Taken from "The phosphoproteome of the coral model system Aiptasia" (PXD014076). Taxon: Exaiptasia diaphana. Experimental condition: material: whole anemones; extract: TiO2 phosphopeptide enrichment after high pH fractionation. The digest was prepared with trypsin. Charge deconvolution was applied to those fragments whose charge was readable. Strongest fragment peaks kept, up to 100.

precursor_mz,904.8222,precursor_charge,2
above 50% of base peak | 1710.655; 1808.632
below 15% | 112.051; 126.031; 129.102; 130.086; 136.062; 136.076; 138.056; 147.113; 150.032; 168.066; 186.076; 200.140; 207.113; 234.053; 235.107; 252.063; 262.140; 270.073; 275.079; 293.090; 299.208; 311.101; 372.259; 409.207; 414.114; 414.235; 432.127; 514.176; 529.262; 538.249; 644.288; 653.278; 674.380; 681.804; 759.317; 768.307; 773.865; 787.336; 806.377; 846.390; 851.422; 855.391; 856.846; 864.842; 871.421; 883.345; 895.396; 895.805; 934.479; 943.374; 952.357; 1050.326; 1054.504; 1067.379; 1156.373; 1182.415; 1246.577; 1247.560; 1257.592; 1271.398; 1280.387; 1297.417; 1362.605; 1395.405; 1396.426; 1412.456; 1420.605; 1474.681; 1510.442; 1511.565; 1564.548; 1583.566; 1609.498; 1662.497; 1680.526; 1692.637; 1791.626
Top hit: KAVDDDDS[Phospho]DDDEFDK
Confidence in the match: 99%
Alternatives: nothing close
Mods: phosphorylation on S8
Elemental formula: C69H102N17O38P
Monoisotopic mass: 1807.6309 Da
Error: -0.6 ppm
Intensity explained: 44%
Protein's organism: Exaiptasia diaphana
Residues the ladder does not order: none
Fragment matches:
y1-H2O	129.102
y1-NH3	130.086
y1	147.113
b2	200.140
y2	262.140
b3	299.208
y3	409.207
b4	414.235
b5	529.262
y4	538.249
b6	644.288
y5	653.278
b7	759.317
y6	768.307
y7	883.345
precursor-H2O²⁺	895.805
b9-H3PO4	943.374
y8-H3PO4	952.357
y8	1050.326
y9-H3PO4	1067.379
b10	1156.373
y10-H3PO4	1182.415
b11	1271.398
y10	1280.387
y11-H3PO4	1297.417
y11	1395.405
y12-H3PO4	1412.456
y12	1510.442
b14-H3PO4	1564.548
y13	1609.498
y14	1680.526
precursor	1808.632